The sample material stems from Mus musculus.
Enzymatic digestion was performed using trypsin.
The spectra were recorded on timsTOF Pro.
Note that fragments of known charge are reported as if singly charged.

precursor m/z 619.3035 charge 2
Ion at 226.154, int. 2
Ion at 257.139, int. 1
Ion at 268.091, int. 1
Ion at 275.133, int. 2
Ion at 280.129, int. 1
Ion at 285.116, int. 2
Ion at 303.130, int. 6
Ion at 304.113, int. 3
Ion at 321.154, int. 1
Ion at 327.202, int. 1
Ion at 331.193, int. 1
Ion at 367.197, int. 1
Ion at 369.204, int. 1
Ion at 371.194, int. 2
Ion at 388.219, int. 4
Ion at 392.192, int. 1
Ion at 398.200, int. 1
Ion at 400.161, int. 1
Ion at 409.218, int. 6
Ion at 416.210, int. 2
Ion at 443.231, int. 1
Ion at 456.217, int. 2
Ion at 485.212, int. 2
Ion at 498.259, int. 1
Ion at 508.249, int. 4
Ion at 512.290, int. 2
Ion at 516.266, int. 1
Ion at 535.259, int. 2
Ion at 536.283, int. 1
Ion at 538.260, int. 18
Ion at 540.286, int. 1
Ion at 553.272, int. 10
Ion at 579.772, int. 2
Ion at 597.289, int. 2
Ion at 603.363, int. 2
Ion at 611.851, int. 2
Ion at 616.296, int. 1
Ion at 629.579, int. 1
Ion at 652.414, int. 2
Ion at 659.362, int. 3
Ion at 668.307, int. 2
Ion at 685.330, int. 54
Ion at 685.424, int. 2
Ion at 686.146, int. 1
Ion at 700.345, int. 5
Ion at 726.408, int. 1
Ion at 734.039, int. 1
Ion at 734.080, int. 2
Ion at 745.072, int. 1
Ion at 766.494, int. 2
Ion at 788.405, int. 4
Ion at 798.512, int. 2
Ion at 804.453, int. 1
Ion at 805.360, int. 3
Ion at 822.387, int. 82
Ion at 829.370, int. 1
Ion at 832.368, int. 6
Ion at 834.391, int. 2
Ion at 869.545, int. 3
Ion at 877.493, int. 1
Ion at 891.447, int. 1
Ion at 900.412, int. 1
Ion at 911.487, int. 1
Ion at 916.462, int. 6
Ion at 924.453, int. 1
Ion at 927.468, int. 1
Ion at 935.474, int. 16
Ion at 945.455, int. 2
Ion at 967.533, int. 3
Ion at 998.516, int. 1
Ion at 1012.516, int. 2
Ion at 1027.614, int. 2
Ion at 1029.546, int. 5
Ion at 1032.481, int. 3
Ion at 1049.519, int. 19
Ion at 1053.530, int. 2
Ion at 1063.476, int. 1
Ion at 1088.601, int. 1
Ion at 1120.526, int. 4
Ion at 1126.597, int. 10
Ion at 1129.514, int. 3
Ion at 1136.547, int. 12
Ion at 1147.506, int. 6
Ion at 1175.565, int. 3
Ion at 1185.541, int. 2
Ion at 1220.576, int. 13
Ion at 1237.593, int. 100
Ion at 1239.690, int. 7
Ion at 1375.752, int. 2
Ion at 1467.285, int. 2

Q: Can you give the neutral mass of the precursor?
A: (m/z − 1.00728) × 2 = 1236.592 Da.

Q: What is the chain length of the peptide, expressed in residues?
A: It contains 10 residues.

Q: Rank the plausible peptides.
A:
1. TSNIHFEAYR | confident

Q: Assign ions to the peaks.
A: y3 = 409.22 | y4 = 538.26 | y5 = 685.33 | y6 = 822.39 | y7 = 935.47 | y8 = 1049.52 | y9 = 1136.55 | b3 = 303.13 | b4 = 416.21 | b5 = 553.27 | b6 = 700.35 | b8 = 900.41 | b9 = 1063.48 | y2-17 = 321.15 | y3-17 = 392.19 | y5-17 = 668.31 | y6-17 = 805.36 | y8-17 = 1032.48 | b3-18 = 285.12 | b4-18 = 398.20 | b5-18 = 535.26 | a3 = 275.13 | a4 = 388.22 | precursor = 1237.59 | HFEA internal = 485.21